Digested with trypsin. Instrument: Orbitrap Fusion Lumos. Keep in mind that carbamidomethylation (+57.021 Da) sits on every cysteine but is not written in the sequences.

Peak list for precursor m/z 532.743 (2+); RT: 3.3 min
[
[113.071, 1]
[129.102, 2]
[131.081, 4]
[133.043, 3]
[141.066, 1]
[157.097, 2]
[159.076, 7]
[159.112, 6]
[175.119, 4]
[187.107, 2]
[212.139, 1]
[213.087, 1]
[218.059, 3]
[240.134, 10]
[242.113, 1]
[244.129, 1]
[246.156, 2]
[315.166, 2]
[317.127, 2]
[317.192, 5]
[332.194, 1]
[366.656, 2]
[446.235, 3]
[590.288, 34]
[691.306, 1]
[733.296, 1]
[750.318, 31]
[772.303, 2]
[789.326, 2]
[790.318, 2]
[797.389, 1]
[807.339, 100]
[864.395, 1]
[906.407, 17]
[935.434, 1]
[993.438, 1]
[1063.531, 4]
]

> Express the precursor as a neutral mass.
Computed: 1063.471 Da. Method: (m/z − 1.00728) × 2.

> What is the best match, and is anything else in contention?
- ASVGCGSEAAR 99%

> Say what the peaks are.
807.339 → y8
590.288 → y6
750.318 → y7
906.407 → y9
240.134 → b3-H2O
159.076 → b2
159.112 → int(SV-CO)
317.192 → y3
131.081 → a2
175.119 → y1
133.043 → imm C(cam)
446.235 → y4
218.059 → int(GC)
315.166 → b4
790.318 → y8-NH3
129.102 → int(VG-CO)
187.107 → int(SV)
317.127 → int(VGC)
157.097 → int(VG)
366.656 → y7-H2O²⁺
246.156 → y2
789.326 → y8-H2O
244.129 → int(SVG)
993.438 → y10
733.296 → y7-NH3
141.066 → b2-H2O

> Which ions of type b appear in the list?
b2 and b4.